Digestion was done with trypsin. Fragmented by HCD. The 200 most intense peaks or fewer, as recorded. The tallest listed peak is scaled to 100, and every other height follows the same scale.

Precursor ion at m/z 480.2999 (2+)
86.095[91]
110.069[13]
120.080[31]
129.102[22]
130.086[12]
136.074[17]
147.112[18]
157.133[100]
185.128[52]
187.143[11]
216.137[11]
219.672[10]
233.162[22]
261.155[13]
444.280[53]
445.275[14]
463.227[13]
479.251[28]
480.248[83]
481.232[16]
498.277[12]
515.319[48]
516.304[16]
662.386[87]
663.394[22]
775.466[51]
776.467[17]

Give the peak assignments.
147.112 y1, 444.280 y4, 515.319 y5, 662.386 y6, 775.466 y7, 185.128 b2, 445.275 b4, 129.102 y1-H2O, 130.086 y1-NH3, 157.133 a2, 86.095 imm(L/I), 120.080 imm(F), 663.394 y6+i, 776.467 y7+i

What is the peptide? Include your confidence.
AIIFAPTVK
Estimated probability: 0.99

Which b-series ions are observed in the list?
b2 and b4.

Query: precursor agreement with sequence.
The m/z calculates to 480.2999, so the error is +0.1 ppm.